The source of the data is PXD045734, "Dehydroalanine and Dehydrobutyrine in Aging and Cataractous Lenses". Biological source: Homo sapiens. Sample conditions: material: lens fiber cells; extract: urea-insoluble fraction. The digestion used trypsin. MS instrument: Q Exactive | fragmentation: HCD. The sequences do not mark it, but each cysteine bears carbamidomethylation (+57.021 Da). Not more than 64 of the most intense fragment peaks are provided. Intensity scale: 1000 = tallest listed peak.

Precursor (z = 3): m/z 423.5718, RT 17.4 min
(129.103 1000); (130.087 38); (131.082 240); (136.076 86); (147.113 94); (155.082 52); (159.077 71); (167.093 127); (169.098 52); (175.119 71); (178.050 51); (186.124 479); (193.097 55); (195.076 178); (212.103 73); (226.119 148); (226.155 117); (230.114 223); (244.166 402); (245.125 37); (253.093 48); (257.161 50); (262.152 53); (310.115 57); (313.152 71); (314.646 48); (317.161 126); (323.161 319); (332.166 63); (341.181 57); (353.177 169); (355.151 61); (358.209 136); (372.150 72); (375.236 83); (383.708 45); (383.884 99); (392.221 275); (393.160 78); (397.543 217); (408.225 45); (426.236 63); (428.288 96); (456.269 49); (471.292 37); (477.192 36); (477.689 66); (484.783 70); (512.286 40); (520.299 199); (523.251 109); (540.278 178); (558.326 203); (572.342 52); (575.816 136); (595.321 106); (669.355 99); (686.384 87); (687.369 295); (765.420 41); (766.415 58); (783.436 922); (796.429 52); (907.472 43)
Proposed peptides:
1. TQAGKPQSLNPK, 0.99
Elemental formula: C54H93N17O18
Calculated mass: 1267.6884 Da
Mass error: +4.0 ppm
Backbone bonds with an ion: 10 of 11
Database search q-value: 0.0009
Source protein: Beta-crystallin B2 (CRYBB2, P43320)
Location: 7-18
Observed mass: 1267.694 Da
Termini: one end was not made by the enzyme
Order taken from the database: T1-Q2
Annotation:
ion	m/z
y1-H2O	129.103
y1-NH3	130.087
y1	147.113
b2-H2O	212.103
y2-H2O	226.155
b2	230.114
y2	244.166
int. AGK	257.161
int. PQS	313.152
y3-NH3	341.181
y3	358.209
y7-NH3²⁺	383.708
y7²⁺	392.221
int. PQSL	426.236
y8²⁺	456.269
y4	471.292
y9²⁺	484.783
y10²⁺	520.299
int. PQSLN	540.278
y5	558.326
y11-NH3²⁺	575.816
y6-NH3	669.355
y6	686.384
y7-H2O	765.420
y7-NH3	766.415
y7	783.436